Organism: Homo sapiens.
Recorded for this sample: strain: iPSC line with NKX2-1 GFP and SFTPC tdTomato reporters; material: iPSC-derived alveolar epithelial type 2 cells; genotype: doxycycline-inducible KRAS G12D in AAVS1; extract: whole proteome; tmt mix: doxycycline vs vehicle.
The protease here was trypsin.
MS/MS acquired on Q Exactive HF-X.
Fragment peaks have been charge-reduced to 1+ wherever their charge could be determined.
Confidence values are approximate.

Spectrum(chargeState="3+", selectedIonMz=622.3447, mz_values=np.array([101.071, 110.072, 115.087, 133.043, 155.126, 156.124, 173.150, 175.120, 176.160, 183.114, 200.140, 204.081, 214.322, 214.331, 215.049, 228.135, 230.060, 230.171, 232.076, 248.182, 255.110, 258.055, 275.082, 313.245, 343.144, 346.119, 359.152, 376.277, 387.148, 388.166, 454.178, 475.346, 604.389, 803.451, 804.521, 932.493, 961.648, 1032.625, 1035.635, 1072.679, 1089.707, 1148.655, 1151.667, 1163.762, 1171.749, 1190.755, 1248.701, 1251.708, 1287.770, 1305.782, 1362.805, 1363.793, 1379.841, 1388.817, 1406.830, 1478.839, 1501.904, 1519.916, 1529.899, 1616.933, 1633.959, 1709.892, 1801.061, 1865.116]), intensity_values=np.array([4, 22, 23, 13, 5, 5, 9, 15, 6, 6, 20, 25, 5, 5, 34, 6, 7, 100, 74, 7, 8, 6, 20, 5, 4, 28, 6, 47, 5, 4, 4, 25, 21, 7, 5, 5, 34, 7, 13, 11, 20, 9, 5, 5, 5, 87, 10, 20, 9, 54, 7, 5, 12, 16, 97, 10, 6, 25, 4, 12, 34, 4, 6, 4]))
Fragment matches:
101.071  imm(Q)
133.043  imm(C(cam))
200.140  int NL-CO
204.081  a2
228.135  int NL
230.171  intact tag
232.076  b2
275.082  int C(cam)N
346.119  b3
376.277  y1
388.166  int C(cam)NL
475.346  y2
604.389  y3
961.648  y4
1072.679  y5-NH3
1089.707  y5
1190.755  y6
1287.770  y7-H2O
1305.782  y7
1388.817  y8-H2O
1406.830  y8
1501.904  y9-H2O
1519.916  y9
1616.933  y10-NH3
1633.959  y10
First choice: AC(cam)NLTDTQK(tmt)EVK(tmt) 0.99
PTMs: carbamidomethylation on C2, a TMT 6/10/11-plex tag on K9 and a TMT 6/10/11-plex tag on K12
Elemental formula: C73[13C]8H139N19[15N]2O26S
Mass error: -0.4 ppm
Share of listed intensity explained: 71%
Bond coverage: 10 of 11
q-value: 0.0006
Source protein: Lysine-specific demethylase 3B (KDM3B, Q7LBC6)
Neutral mass: 1864.012 Da
Order not fixed by the main ion series: A1-C2